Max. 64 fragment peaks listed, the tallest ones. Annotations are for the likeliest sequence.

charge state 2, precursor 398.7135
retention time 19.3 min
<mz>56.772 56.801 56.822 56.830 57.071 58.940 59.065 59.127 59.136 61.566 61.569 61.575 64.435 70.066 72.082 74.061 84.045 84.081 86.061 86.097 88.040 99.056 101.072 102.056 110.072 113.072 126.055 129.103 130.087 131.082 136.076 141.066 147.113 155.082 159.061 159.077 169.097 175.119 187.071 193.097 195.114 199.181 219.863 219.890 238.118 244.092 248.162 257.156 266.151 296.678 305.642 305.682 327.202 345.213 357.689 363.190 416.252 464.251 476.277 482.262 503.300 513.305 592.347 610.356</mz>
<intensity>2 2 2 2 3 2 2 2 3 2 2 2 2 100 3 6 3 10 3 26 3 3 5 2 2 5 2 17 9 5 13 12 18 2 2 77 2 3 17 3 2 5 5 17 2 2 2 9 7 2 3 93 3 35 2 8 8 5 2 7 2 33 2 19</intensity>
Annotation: y1 147.113, y2 248.162, y3 345.213, y4 416.252, y5 513.305, y5^2 257.156, y6 610.356, y6^2 305.682, b2 187.071, y1-H2O 129.103, y1-NH3 130.087, y3-H2O 327.202, y6-H2O 592.347, y6-H2O^2 296.678, a1 88.040, a2 159.077, int. AP 169.097, int. PP 195.114, int. APP 266.151, int. PPAPT 464.251, immonium P 70.066, immonium T 74.061, immonium K-NH3 84.081
Top hit: DAPPAPTK
Est. probability: 0.99
Lower-ranked matches: none
Modified residues: none | Formula: C35H57N9O12 | Calculated mass: 795.4127 Da | Backbone bonds with an ion: 6 of 7 | From protein: Staphylococcal nuclease domain-containing protein 1 (Tudor-SN, Q9W0S7) | Taxon: Drosophila melanogaster | Measured neutral mass: 795.412 Da

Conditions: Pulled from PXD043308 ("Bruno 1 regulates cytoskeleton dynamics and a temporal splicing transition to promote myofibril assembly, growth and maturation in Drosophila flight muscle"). The biological material was derived from Drosophila melanogaster. Recorded for this sample: material: flight muscle. For digestion, trypsin was used. Acquisition: HCD on Q Exactive HF.